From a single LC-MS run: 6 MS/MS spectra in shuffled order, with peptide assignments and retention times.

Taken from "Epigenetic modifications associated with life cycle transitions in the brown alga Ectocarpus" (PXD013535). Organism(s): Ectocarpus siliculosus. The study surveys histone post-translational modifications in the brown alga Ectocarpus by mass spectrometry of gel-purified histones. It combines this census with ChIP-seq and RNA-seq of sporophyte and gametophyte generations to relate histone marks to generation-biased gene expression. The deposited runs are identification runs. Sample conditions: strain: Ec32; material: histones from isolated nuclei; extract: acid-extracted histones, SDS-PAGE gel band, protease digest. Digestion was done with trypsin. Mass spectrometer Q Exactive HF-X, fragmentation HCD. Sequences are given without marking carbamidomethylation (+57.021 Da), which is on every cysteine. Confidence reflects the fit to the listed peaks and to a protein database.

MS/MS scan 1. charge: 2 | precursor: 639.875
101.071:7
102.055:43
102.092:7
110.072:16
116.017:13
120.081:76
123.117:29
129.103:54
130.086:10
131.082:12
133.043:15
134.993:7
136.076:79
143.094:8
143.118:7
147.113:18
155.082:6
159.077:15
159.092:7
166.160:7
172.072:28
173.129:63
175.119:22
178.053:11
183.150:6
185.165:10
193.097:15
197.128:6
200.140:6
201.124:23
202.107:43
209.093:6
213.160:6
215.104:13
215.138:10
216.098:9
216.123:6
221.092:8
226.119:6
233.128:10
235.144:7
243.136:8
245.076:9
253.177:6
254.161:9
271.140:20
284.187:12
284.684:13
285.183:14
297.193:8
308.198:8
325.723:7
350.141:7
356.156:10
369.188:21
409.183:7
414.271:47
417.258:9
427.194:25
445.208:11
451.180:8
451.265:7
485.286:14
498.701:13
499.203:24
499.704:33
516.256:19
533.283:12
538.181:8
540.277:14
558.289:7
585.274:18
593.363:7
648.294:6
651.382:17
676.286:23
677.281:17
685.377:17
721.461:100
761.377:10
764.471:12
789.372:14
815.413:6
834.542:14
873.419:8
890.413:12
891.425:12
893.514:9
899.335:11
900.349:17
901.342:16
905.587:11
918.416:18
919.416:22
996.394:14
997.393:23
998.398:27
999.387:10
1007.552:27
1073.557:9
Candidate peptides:
1. TGGSAALPPIPGLK - 0.99
Annotation: 129.103 is y1-H2O, 130.086 is y1-NH3, 131.082 is a2, 147.113 is y1, 159.077 is b2, 216.098 is b3, 356.156 is b5-H2O, 414.271 is y4, 427.194 is b6-H2O, 445.208 is b6, 540.277 is b7-H2O, 558.289 is b7, 721.461 is y7, 834.542 is y8, 905.587 is y9
RT (min): 65.9

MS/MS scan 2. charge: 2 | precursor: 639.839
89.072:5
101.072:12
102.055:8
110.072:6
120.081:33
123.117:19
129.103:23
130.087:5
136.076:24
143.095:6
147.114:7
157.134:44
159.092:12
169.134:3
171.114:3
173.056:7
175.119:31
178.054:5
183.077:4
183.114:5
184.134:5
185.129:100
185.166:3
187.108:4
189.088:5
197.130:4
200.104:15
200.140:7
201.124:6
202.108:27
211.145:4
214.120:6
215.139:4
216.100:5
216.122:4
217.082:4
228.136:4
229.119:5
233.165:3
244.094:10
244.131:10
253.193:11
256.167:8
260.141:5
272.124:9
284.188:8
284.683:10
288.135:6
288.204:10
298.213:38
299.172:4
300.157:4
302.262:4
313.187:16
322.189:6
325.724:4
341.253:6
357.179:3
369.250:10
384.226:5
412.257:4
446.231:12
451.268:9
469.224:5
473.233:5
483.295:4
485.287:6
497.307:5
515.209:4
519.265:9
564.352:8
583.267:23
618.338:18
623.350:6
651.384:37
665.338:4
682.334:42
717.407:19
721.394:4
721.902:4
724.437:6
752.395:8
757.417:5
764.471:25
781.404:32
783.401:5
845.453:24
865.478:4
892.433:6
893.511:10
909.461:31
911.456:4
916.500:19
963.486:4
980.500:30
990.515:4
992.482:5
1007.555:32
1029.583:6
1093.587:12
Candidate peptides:
1. N(+0.98)GVNELSIYLR - 0.98
Annotation: 102.055 is imm. E, 136.076 is imm. Y, 173.056 is b2, 175.119 is y1, 244.131 is a3, 272.124 is b3, 288.204 is y2, 451.268 is y3, 515.209 is b5, 564.352 is y4, 651.384 is y5, 764.471 is y6, 893.511 is y7, 1007.555 is y8
RT (min): 75.4

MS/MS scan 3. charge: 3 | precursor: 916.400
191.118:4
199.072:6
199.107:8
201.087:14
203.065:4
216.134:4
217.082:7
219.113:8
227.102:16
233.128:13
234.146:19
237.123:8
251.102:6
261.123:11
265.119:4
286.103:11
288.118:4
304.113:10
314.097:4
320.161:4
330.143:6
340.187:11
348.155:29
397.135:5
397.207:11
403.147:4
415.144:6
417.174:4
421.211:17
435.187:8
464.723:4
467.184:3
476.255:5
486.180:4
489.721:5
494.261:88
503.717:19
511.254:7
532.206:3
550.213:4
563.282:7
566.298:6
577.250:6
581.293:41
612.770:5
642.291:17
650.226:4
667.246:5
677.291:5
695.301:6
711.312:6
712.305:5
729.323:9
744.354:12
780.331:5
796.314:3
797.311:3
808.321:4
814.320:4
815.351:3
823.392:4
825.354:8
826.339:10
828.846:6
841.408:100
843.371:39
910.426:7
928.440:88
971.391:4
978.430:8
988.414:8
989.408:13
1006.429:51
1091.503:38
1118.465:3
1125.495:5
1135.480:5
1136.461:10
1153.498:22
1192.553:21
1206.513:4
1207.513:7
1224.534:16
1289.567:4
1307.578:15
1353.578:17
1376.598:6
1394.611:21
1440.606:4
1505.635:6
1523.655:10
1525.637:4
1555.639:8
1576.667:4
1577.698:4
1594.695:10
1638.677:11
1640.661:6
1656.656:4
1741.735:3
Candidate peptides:
1. PELGGGMSNYFAESDTYSPYSPYSK - 0.99
Annotation: 191.118 is int. FA-CO, 199.072 is int. ES-H2O, 199.107 is y3++, 201.087 is int. AE, 203.065 is int. SD, 216.134 is y2-H2O, 217.082 is int. ES, 219.113 is int. FA, 227.102 is b2, 233.128 is int. PY-CO, 234.146 is y2, 237.123 is int. TY-CO, 251.102 is int. YS, 261.123 is int. PY, 265.119 is int. TY, 286.103 is int. SDT-H2O, 288.118 is int. AES, 304.113 is int. SDT, 330.143 is int. FAE-H2O, 340.187 is b3, 348.155 is int. FAE, 397.207 is b4, 403.147 is int. AESD, 421.211 is y7++, 435.187 is int. FAES, 464.723 is y8++, 476.255 is y4-H2O, 494.261 is y4, 511.254 is b6, 563.282 is y5-H2O, 581.293 is y5, 642.291 is b7, 695.301 is int. PYSPYS, 711.312 is b8-H2O, 729.323 is b8, 744.354 is y6, 823.392 is y7-H2O, 825.354 is b9-H2O, 826.339 is b9-NH3, 841.408 is y7, 843.371 is b9, 910.426 is y8-H2O, 928.440 is y8, 978.430 is a10, 988.414 is b10-H2O, 989.408 is b10-NH3, 1006.429 is b10, 1091.503 is y9, 1125.495 is a11, 1135.480 is b11-H2O, 1136.461 is b11-NH3, 1153.498 is b11, 1192.553 is y10, 1206.513 is b12-H2O, 1207.513 is b12-NH3, 1224.534 is b12, 1289.567 is y11-H2O, 1307.578 is y11, 1353.578 is b13, 1376.598 is y12-H2O, 1394.611 is y12, 1440.606 is b14, 1505.635 is y13-H2O, 1523.655 is y13, 1555.639 is b15, 1576.667 is y14-H2O, 1594.695 is y14, 1638.677 is b16-H2O
RT (min): 77.5

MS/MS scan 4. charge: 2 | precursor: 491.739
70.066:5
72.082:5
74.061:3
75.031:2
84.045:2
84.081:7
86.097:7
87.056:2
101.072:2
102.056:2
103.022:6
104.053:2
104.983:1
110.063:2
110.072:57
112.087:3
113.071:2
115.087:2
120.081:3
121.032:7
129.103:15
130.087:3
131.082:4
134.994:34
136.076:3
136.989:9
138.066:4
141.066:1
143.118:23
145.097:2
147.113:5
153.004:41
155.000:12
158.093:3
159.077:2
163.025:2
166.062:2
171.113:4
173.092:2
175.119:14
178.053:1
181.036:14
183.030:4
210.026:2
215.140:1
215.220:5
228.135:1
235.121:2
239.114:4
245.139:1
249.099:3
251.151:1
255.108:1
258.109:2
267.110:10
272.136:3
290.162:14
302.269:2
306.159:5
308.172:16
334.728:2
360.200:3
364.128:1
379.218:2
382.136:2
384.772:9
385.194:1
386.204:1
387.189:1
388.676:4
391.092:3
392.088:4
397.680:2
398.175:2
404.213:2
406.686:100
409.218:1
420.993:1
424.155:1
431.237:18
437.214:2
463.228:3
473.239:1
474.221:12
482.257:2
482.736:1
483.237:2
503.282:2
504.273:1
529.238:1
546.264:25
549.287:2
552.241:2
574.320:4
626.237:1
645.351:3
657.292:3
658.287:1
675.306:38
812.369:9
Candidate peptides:
1. GIHEDAANR - 0.99
Annotation: 84.045 is imm. E-H2O, 86.097 is imm. L/I, 87.056 is imm. N, 102.056 is imm. E, 110.072 is imm. H, 112.087 is imm. R-NH3, 143.118 is a2, 158.093 is y1-NH3, 171.113 is b2, 175.119 is y1, 239.114 is int. HE-CO, 249.099 is int. HE-H2O, 251.151 is int. IH, 258.109 is int. DAA, 267.110 is int. HE, 272.136 is y2-NH3, 290.162 is b3-H2O, 308.172 is b3, 360.200 is y3, 364.128 is int. HED-H2O, 382.136 is int. HED, 397.680 is y7-H2O++, 398.175 is y7-NH3++, 406.686 is y7++, 409.218 is a4, 431.237 is y4, 437.214 is b4, 463.228 is y8++, 482.736 is prec-H2O++, 529.238 is y5-NH3, 546.264 is y5, 552.241 is b5, 657.292 is y6-H2O, 658.287 is y6-NH3, 675.306 is y6, 812.369 is y7
RT (min): 24.2

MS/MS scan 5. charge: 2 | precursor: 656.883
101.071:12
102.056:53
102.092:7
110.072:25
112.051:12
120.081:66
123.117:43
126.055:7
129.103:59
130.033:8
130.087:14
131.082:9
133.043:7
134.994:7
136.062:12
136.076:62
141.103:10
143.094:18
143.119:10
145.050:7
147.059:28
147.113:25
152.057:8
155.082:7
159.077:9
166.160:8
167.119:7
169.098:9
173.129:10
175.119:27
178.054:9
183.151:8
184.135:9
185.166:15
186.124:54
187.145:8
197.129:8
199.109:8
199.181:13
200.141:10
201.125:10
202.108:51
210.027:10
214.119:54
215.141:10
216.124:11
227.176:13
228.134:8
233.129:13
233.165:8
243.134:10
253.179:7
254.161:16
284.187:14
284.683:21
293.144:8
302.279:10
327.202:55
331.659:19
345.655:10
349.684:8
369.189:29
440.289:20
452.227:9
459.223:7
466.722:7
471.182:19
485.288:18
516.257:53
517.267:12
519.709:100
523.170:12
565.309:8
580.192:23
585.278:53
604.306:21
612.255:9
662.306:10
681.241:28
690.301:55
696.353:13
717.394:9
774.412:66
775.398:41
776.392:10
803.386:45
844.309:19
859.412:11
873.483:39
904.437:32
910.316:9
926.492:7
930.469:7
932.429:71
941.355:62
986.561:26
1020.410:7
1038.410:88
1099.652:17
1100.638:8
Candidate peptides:
1. NVLLVGLSGDRGL - 0.99
Annotation: 186.124 is a2, 214.119 is b2, 327.202 is b3, 440.289 is b4, 517.267 is y5, 604.306 is y6, 717.394 is y7, 774.412 is y8, 873.483 is y9, 986.561 is y10, 1099.652 is y11
RT (min): 73.2

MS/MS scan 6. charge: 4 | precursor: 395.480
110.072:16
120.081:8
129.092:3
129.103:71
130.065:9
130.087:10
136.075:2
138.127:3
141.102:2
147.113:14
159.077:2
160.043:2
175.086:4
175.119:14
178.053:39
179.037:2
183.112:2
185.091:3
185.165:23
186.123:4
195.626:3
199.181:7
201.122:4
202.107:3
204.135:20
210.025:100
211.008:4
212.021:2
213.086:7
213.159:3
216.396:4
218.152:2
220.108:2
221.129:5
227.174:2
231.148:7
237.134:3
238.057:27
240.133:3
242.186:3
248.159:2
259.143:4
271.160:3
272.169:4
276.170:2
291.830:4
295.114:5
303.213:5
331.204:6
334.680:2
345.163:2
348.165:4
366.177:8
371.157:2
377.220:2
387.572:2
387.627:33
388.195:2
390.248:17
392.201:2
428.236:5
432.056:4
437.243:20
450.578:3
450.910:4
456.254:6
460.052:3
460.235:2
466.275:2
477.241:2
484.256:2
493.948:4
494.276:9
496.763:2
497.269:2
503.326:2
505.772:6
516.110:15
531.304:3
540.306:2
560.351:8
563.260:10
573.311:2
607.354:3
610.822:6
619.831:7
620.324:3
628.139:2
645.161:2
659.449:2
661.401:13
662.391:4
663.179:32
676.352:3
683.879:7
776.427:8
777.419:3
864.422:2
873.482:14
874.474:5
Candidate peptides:
1. VLKQ(+0.98)VHPDTGISKR - 0.95
Annotation: 110.072 is imm. H, 175.119 is y1, 185.165 is a2, 195.626 is y3++, 213.159 is b2, 272.169 is y5-NH3++, 291.830 is y8+++, 303.213 is y2, 331.204 is y6++, 366.177 is int. Q(+0.98)VH, 371.157 is int. PDTG, 390.248 is y3, 428.236 is y8-H2O++, 437.243 is y8++, 456.254 is y12+++, 493.948 is y13+++, 494.276 is int. KQ(+0.98)VH, 496.763 is y9-H2O++, 497.269 is y9-H2O++ M+1, 503.326 is y4, 505.772 is y9++, 560.351 is y5, 610.822 is y11-H2O++, 619.831 is y11++, 661.401 is y6, 683.879 is y12++, 776.427 is y7, 873.482 is y8
RT (min): 23.9